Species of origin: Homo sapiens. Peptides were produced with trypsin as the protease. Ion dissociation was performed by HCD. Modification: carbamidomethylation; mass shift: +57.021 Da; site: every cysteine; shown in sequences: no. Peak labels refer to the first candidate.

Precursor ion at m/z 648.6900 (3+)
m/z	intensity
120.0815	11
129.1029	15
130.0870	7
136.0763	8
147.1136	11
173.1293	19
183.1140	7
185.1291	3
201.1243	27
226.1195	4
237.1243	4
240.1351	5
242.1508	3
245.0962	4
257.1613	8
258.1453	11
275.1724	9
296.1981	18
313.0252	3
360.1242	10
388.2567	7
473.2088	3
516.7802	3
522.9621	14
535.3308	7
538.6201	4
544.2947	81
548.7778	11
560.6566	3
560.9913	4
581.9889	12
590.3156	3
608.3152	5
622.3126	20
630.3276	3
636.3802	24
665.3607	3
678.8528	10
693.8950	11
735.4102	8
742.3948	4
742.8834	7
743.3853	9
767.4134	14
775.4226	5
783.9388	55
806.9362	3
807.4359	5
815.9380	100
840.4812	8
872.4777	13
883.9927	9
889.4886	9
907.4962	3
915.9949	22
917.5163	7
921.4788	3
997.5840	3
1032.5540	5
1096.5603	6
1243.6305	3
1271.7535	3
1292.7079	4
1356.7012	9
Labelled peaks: 147.11 y1 +K, 275.17 y2 +Q, 388.26 y3 +L, 535.33 y4 +F, 889.49 y7 +PQE, 1271.75 y10 +IRL, 636.38 y10²⁺, 693.90 y11²⁺ +D, 767.41 y12²⁺ +M(ox), 815.94 y13²⁺ +P, 544.29 y13³⁺, 872.48 y14²⁺ +L, 581.99 y14³⁺, 915.99 y15²⁺ +S, 201.12 b2 +LS, 129.10 y1-H2O, 130.09 y1-NH3, 257.16 y2-H2O, 258.15 y2-NH3, 735.41 y12-CH4SO²⁺, 783.94 y13-CH4SO²⁺, 806.94 y13-H2O²⁺, 840.48 y14-CH4SO²⁺, 883.99 y15-CH4SO²⁺, 183.11 b2-H2O, 296.20 b3-H2O, 173.13 a2, 226.12 int PQ, 242.15 int LQ, 245.10 int PM(ox), 360.12 int PM(ox)D, 473.21 int LPM(ox)D, 742.39 int PM(ox)DIRL, 120.08 immonium F, 807.44 y13-H2O²⁺ M+1
Match: LSLPM(ox)DIRLPQEFLQK (0.90)
Calculated monoisotopic mass: 1943.0550 Da
Precursor mass error: -3.5 ppm
Explained intensity: 77%
Order taken from the database: I7-L9, P10-E12